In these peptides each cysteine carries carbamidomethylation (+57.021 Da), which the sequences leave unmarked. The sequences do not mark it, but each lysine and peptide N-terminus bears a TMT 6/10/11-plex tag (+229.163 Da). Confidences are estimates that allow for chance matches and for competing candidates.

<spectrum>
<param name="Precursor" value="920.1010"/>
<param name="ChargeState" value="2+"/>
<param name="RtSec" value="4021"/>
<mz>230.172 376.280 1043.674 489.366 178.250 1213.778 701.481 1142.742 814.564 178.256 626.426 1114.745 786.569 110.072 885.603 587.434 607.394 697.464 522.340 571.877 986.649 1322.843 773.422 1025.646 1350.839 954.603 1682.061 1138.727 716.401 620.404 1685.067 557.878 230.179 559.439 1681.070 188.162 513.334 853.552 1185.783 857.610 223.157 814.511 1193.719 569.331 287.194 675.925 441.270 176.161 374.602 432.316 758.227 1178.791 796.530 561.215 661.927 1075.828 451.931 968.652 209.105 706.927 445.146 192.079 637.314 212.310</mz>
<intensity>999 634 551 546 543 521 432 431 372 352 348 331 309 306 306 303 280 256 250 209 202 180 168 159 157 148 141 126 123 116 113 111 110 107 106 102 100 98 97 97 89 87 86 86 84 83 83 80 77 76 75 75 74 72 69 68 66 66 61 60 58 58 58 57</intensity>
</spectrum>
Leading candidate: KNIATGVAHIK [0.99]
Molecular formula: C75[13C]12H150N19[15N]3O20 | Calculated mass: 1838.1710 Da | Share of listed intensity explained: 72% | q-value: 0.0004 | Protein match: Small ribosomal subunit protein uS11 (rpsK, B8G1Z2) | Location: 14-24 | Taxon: Desulfitobacterium hafniense | Observed mass: 1838.187 Da | Order taken from the database: none
Assigned peaks: 230.17 cleaved tag; 376.28 y1+; 1043.67 b6+; 489.37 y2+; 1213.78 b8+; 701.48 b2+; 1142.74 b7+; 814.56 b3+; 626.43 y3+; 1114.75 a7+; 786.57 a3+; 110.07 immonium H; 885.60 b4+; 587.43 b1+; 607.39 b8++; 697.46 y4+; 522.34 b6++; 571.88 b7++; 986.65 b5+; 1322.84 a9+; 1025.65 y8+; 1350.84 b9+; 954.60 y7+; 1138.73 y9+; 559.44 a1+; 513.33 b6-H2O++; 853.55 y6+; 1185.78 a8+; 857.61 a4+; 675.93 b9++; 796.53 y5+; 209.11 int. AH

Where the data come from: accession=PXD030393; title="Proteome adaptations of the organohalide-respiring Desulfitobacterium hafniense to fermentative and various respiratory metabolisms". Source species: Desulfitobacterium hafniense DCB-2. Sample conditions: strain: DCB-2; material: cells; extract: OFF-Gel peptide fraction; fraction: 12. Proteolysis: trypsin. Instrument: Orbitrap Fusion Lumos, HCD.